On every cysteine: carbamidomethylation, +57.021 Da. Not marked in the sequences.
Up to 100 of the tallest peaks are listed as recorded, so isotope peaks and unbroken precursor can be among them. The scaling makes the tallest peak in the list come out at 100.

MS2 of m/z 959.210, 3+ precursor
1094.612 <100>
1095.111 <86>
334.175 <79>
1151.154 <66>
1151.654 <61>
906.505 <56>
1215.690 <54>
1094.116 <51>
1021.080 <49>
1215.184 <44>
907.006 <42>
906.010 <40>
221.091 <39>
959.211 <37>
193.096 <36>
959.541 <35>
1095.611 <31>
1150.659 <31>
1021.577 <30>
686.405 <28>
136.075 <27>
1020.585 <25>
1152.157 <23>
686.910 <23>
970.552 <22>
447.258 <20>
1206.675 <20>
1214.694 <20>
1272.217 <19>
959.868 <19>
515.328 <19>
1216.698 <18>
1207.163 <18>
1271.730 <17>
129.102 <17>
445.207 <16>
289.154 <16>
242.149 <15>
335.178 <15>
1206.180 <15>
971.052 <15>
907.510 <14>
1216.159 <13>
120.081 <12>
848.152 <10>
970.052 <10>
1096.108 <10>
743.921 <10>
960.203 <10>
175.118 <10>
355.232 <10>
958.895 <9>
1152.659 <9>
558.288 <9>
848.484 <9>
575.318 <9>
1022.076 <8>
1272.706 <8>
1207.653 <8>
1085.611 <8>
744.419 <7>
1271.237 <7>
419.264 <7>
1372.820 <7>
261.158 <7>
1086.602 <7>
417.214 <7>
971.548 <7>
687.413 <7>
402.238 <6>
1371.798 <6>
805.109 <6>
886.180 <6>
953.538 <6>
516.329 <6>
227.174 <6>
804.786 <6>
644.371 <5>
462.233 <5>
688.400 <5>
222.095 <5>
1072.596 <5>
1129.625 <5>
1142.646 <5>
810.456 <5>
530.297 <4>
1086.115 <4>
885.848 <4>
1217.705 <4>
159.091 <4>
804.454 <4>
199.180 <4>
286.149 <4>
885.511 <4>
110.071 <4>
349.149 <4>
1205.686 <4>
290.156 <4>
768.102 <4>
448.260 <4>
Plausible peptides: {"GYLLQIFTKPVQDRPTLFLEVIQR via the M+1 peak": "fairly high, 85%"}
Formula: C135H216N34O35
Theoretical neutral mass: 2873.6167 Da
Protein: 4-hydroxyphenylpyruvate dioxygenase (HPD, P32754)
Location: 330-353
Measured neutral mass: 2874.608 Da (M+1 peak)
Explained peaks:
* 120.081 = immonium F
* 136.075 = immonium Y
* 175.118 = y1+
* 193.096 = a2+
* 199.180 = int LL-CO
* 221.091 = b2+
* 222.095 = b2+ isotope
* 227.174 = int LL
* 242.149 = int LQ
* 261.158 = int IF
* 286.149 = y2-NH3+
* 334.175 = b3+
* 335.178 = b3+ isotope
* 355.232 = int LLQ
* 419.264 = a4+
* 447.258 = b4+
* 448.260 = b4+ isotope
* 515.328 = y4+
* 516.329 = y4+ isotope
* 558.288 = b5-NH3+
* 575.318 = b5+
* 644.371 = y5+
* 686.405 = y11++
* 686.910 = y11++ isotope
* 687.413 = y11++ 2nd isotope
* 688.400 = b6+
* 743.921 = y12++
* 744.419 = y12++ isotope
* 885.511 = y22+++
* 885.848 = y22+++ isotope
* 886.180 = y22+++ 2nd isotope
* 906.010 = y15++
* 906.505 = y15++ isotope
* 907.006 = y15++ 2nd isotope
* 907.510 = y15++ 3rd isotope
* 970.052 = y16++
* 970.552 = y16++ isotope
* 971.052 = y16++ 2nd isotope
* 971.548 = y16++ 3rd isotope
* 1020.585 = y17++
* 1021.080 = y17++ isotope
* 1021.577 = y17++ 2nd isotope
* 1022.076 = y17++ 3rd isotope
* 1085.611 = y18-NH3++
* 1086.115 = y18-NH3++ isotope
* 1094.116 = y18++
* 1094.612 = y18++ isotope
* 1095.111 = y18++ 2nd isotope
* 1095.611 = y18++ 3rd isotope
* 1150.659 = y19++
* 1151.154 = y19++ isotope
* 1151.654 = y19++ 2nd isotope
* 1152.157 = y19++ 3rd isotope
* 1205.686 = y20-H2O++
* 1206.180 = y20-NH3++
* 1206.675 = y20-NH3++ isotope
* 1214.694 = y20++
* 1271.237 = y21++
* 1271.730 = y21++ isotope
* 1371.798 = y11+

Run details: Species: Homo sapiens. For digestion, trypsin was used. Note that fragmentation was by HCD.